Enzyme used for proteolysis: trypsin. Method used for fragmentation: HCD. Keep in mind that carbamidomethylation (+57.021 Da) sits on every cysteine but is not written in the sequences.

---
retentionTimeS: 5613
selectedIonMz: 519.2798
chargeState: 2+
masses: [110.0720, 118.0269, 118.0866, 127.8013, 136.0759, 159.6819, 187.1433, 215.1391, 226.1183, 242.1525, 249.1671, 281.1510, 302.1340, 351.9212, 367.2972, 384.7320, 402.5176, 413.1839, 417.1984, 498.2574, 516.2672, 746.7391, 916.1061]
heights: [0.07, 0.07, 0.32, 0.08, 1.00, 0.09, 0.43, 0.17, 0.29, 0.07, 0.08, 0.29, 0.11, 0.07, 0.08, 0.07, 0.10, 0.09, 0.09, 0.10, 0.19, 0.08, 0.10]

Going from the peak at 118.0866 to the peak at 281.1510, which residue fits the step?
Between the peaks lies a gap of 163.0644, matching tyrosine (Y), for which the residue mass is 163.0633.

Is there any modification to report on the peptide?
No, none to report.

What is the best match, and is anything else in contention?
1) TLSDVLQYV (confident, 99%)

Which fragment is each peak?
* 118.0866 = y1
* 136.0759 = imm. Y
* 187.1433 = a2
* 215.1391 = b2
* 242.1525 = LQ internal
* 281.1510 = y2
* 302.1340 = SDV internal
* 417.1984 = b4
* 498.2574 = b5-H2O
* 516.2672 = b5

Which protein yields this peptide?
Isoform 2 of Mannan-binding lectin serine protease 1 (MASP1, P48740-2), residues 612 to 620.

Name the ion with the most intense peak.
The ion imm. Y gives the peak at m/z 136.0759; it corresponds to the immonium ion of tyrosine.